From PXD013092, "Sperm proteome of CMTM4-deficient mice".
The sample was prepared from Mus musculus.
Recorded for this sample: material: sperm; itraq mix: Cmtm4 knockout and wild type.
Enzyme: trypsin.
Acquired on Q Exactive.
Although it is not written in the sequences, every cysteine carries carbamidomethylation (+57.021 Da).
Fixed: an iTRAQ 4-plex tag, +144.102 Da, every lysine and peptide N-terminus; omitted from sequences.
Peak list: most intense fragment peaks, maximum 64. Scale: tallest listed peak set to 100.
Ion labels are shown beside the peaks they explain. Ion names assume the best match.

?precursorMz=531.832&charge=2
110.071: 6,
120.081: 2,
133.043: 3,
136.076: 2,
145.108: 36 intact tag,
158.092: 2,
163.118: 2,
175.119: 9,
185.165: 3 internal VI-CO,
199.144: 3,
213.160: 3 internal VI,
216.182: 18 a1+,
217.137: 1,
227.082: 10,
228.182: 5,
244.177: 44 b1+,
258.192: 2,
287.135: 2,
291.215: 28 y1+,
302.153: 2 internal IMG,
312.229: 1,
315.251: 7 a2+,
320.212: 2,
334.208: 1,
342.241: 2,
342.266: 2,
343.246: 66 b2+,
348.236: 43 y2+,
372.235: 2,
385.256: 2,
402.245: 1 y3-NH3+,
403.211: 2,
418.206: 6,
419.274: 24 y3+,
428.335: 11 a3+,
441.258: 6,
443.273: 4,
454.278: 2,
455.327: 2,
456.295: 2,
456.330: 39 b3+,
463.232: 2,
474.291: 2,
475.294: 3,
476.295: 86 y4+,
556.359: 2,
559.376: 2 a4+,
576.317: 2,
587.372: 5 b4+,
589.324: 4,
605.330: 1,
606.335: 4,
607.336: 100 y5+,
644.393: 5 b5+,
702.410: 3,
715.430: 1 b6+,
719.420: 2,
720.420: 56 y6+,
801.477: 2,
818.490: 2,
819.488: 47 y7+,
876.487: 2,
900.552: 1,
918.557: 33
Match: VVIMGAGK
Certainty: confident
Mods: only the fixed ones | Share of listed intensity explained: 81% | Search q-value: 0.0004 | Source protein: Neutral alpha-glucosidase AB (Ganab, Q8BHN3) | Species: Mus musculus | Residues whose order the peaks leave open: none